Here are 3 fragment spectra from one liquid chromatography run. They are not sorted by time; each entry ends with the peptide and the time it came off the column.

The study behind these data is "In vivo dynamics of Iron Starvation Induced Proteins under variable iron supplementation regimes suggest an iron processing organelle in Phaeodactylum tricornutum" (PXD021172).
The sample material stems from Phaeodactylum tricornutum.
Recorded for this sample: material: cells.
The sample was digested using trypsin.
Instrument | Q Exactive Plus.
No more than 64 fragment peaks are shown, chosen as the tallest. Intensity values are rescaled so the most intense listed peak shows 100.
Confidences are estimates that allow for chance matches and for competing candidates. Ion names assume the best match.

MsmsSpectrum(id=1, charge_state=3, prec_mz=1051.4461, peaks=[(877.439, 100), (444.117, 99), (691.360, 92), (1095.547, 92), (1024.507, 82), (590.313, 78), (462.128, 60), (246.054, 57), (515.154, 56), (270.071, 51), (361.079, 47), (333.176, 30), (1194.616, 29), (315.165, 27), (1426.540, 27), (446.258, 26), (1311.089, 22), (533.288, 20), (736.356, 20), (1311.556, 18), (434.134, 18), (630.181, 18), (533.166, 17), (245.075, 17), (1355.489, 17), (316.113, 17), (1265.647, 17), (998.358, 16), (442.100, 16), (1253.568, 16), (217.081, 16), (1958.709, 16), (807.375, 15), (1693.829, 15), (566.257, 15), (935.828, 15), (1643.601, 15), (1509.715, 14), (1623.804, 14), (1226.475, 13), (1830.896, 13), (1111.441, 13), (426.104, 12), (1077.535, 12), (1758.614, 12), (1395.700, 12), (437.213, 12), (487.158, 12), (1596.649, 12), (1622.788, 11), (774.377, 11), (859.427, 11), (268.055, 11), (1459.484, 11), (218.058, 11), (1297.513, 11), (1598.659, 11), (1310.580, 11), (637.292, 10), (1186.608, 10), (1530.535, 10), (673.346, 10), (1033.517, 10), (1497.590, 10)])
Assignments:
217.081 DT internal
218.058 a2+
245.075 DE internal
246.054 b2+
315.165 y3-H2O+
316.113 DEA internal
333.176 y3+
361.079 b3+
434.134 a4+
437.213 HALD internal
444.117 b4-H2O+
446.258 y4+
462.128 b4+
515.154 b5-H2O+
533.166 b5+
533.288 y5+
590.313 y6+
630.181 b6-H2O+
673.346 y7-H2O+
691.360 y7+
859.427 y8-H2O+
877.439 y8+
935.828 b17-NH3++
1024.507 y9+
1077.535 y10-H2O+
1095.547 y10+
1194.616 y11+
1265.647 y12+
1310.580 y24++
1311.089 y24++ isotope
1459.484 b13+
1509.715 y14+
1622.788 y15+
1623.804 y15+ isotope
1643.601 b15+
1693.829 y16+
1758.614 b16+
1830.896 y17+
1958.709 b18+
Match: [Formyl]-GC[Carbamidomethyl]DTADC[Carbamidomethyl]NDDAVHALDEAVAFWTGSLEGK (0.90)
Retention time: 106.6 min

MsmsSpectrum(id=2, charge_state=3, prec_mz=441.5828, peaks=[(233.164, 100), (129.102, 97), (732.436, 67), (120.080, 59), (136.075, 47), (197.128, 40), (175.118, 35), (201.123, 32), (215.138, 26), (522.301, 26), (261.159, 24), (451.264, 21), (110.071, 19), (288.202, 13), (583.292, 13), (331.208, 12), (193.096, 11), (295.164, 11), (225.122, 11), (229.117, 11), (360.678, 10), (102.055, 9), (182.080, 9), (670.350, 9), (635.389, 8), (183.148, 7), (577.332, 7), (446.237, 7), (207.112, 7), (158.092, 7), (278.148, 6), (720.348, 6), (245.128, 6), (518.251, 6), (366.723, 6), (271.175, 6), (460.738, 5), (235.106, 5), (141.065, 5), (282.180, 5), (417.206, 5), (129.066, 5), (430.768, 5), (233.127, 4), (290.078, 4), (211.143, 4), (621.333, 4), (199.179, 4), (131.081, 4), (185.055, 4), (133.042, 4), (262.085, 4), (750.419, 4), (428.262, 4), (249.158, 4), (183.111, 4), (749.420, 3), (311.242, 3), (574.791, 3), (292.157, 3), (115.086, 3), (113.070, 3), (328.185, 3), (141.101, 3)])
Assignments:
102.055 a1+
136.075 immonium Y
158.092 y1-NH3+
175.118 y1+
215.138 a2+
225.122 b2-H2O+
271.175 y2-NH3+
282.180 PLA internal
288.202 y2+
366.723 y6++
430.768 y7++
446.237 GYKP internal
451.264 y3+
522.301 y4+
635.389 y5+
670.350 b6-H2O+
732.436 y6+
Match: ELGYKPLAYLR (0.90)
Retention time: 44.3 min

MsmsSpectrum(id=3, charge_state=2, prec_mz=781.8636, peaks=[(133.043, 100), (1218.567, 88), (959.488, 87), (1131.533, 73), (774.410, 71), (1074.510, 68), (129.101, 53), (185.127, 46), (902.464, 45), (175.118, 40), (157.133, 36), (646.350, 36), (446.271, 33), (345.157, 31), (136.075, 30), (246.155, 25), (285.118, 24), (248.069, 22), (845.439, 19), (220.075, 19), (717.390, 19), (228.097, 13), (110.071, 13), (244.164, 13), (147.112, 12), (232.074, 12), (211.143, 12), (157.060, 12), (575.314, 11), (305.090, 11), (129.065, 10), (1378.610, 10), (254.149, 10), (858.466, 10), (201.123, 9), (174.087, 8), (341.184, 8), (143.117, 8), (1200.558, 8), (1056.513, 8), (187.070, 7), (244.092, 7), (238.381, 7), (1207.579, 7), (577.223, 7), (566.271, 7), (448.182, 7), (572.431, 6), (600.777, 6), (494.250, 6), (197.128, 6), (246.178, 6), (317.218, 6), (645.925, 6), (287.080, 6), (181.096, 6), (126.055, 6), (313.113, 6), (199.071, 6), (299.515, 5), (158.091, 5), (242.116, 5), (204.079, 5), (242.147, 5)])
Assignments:
129.065 GA internal
133.043 immonium C(cam)
157.133 a2+
158.091 y1-NH3+
175.118 y1+
185.127 b2+
201.123 SI internal
204.079 AC[Carbamidomethyl]-CO internal
220.075 C[Carbamidomethyl]S-CO internal
232.074 AC[Carbamidomethyl] internal
246.155 y2+
248.069 C[Carbamidomethyl]S internal
287.080 C[Carbamidomethyl]SG-H2O internal
305.090 C[Carbamidomethyl]SG internal
345.157 b3+
446.271 y4+
566.271 y13++
575.314 y5+
600.777 y14-H2O++
646.350 y6+
717.390 y7+
774.410 y8+
845.439 y9+
902.464 y10+
959.488 y11+
1056.513 y12-H2O+
1074.510 y12+
1131.533 y13+
1200.558 y14-H2O+
1218.567 y14+
1378.610 y15+
Match: IAC[Carbamidomethyl]SGN[Deamidated]GGAGAAESIAR (0.99)
Retention time: 27.8 min